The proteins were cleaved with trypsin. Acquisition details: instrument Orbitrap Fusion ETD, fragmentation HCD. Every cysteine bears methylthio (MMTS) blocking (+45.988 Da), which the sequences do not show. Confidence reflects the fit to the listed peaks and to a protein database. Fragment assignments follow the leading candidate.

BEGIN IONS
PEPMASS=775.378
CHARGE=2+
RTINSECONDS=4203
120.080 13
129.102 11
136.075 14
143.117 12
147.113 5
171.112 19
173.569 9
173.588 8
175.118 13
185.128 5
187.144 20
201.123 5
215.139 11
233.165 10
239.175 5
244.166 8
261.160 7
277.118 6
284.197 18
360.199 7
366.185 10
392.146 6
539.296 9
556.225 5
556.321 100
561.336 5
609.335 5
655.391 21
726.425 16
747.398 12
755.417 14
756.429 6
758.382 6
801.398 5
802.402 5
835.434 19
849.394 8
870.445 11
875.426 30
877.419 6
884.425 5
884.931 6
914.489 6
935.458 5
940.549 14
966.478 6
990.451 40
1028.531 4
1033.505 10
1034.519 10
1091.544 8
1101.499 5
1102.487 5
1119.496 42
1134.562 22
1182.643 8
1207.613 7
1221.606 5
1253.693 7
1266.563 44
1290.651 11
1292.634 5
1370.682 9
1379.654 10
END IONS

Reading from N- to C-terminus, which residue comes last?
It is arginine (R).

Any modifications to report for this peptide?
None.

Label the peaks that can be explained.
y1 +R: 175.118
y3 +AN: 360.199
y5 +PV: 556.321
y6 +V: 655.391
y7 +A: 726.425
y8 +C: 875.426
y9 +D: 990.451
y10 +E: 1119.496
y11 +F: 1266.563
y12 +I: 1379.654
b2 +AV: 171.112
b3 +I: 284.197
y5-NH3: 539.296
y10-H2O: 1101.499
a2: 143.117
int. IF-CO: 233.165
int. IF: 261.160
int. FE: 277.118
int. FED: 392.146
Imm-F: 120.080

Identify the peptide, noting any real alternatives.
AVIFEDCAVPVANR 99%

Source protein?
Isobutyryl-CoA dehydrogenase, mitochondrial (Acad8, Q9D7B6), residues 243 to 256.